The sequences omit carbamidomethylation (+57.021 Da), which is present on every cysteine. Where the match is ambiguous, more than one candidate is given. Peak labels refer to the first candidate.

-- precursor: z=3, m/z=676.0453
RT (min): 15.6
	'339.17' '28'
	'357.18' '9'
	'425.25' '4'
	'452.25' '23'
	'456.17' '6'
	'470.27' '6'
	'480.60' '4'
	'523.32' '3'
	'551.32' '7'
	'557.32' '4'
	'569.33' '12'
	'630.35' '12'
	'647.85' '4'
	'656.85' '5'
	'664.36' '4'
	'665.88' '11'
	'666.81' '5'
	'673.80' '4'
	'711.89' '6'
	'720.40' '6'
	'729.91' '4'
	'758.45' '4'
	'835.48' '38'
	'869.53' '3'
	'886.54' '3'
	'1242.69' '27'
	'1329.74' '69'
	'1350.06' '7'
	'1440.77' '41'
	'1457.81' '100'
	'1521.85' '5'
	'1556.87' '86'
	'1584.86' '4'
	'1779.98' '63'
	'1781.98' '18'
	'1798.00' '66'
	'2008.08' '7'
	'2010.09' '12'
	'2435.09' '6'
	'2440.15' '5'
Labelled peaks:
630.35 → y6
758.45 → y7
886.54 → y8
1242.69 → y12
1329.74 → y13
1457.81 → y14
1556.87 → y15
835.48 → y16(2+)
1798.00 → y17
357.18 → b3
470.27 → b4
569.33 → b5
869.53 → y8-NH3
656.85 → y13-NH3(2+)
1440.77 → y14-NH3
720.40 → y14-H2O(2+)
1779.98 → y17-H2O
339.17 → b3-H2O
452.25 → b4-H2O
551.32 → b5-H2O
Candidates, best first:
#1 EVQLVQSGAEVKKPGESLK (prob. 0.99)
Modifications: none; Mass error: +1.7 ppm; Backbone bonds with an ion: 9 of 18; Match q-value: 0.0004; Source protein: Immunoglobulin heavy variable 5-51 (IGHV5-51, A0A0C4DH38)

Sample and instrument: The biological material was derived from Homo sapiens. Enzyme: trypsin. Instrument used: maXis.